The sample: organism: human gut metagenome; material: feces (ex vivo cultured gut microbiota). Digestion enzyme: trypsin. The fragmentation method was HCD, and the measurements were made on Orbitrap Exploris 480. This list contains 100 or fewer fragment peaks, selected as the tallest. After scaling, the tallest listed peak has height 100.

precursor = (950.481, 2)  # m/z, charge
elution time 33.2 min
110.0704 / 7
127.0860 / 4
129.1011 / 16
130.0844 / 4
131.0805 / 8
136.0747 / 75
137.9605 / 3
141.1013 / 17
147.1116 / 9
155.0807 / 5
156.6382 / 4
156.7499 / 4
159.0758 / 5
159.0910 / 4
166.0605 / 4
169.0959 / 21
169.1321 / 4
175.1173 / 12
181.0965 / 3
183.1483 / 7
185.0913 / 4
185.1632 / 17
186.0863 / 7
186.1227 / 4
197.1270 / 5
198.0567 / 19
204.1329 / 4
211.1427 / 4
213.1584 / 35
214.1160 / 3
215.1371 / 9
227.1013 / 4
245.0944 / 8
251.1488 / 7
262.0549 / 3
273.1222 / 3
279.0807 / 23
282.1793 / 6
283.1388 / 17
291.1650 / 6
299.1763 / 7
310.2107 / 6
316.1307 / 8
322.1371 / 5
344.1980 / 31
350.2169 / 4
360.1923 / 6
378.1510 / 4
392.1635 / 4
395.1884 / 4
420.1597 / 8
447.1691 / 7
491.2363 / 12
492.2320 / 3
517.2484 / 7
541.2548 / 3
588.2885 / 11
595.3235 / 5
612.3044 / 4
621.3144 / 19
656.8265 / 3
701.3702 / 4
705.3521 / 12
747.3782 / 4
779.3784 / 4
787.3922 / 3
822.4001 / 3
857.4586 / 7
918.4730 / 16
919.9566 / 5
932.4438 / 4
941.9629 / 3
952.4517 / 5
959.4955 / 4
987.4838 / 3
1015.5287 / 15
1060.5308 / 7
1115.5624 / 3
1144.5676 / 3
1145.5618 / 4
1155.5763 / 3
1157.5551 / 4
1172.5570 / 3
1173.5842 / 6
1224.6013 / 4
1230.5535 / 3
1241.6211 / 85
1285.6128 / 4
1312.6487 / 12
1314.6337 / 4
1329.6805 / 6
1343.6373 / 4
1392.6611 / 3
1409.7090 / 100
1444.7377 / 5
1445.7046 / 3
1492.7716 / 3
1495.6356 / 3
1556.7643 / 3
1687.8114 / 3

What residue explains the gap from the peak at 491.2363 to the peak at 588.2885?
Subtraction gives 97.0522, which matches the residue mass of proline (P) (97.0528).

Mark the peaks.
175.12 y1, 517.25 y5, 701.37 y7, 857.46 y9, 1015.53 y11, 1144.57 y12, 1241.62 y13, 621.31 y13 2+, 656.83 y14 2+, 1409.71 y15, 705.35 y15 2+, 213.16 b2, 344.20 b3, 491.24 b4, 588.29 b5, 1312.65 b13, 1224.60 y13-NH3, 612.30 y13-H2O 2+, 595.32 b6-CH4SO, 185.16 a2, 918.47 p-CH4SO 2+, 941.96 p-NH3 2+, 127.09 internal GP-CO, 131.08 internal GT-CO, 141.10 internal PA-CO, 155.08 internal GP, 159.08 internal GT, 169.10 internal PA, 186.09 internal AGG, 227.10 internal PE, 245.09 internal M(+15.99)P, 279.08 internal MM(+15.99), 283.14 internal AGGP, 316.13 internal M(+15.99)PA, 392.16 internal IMM(+15.99), 395.19 internal PAPE, 447.17 internal MM(+15.99)PA, 541.25 internal PEGTGV, 1145.56 y12 13C

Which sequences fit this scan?
VIMM(+15.99)PAPEGTGVIAGGPMR
Confidence: 85%
Competing matches: VIM(+15.99)MPAPEGTGVIAGGPMR, probability 15%
Localization is not certain.

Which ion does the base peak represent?
What appears at m/z 1409.7090 is y15, namely the last 15 residues (PAPEGTGVIAGGPMR), charge 1+.

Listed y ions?
y1, y5, y7, y9, y11, y12, y13, y14 and y15.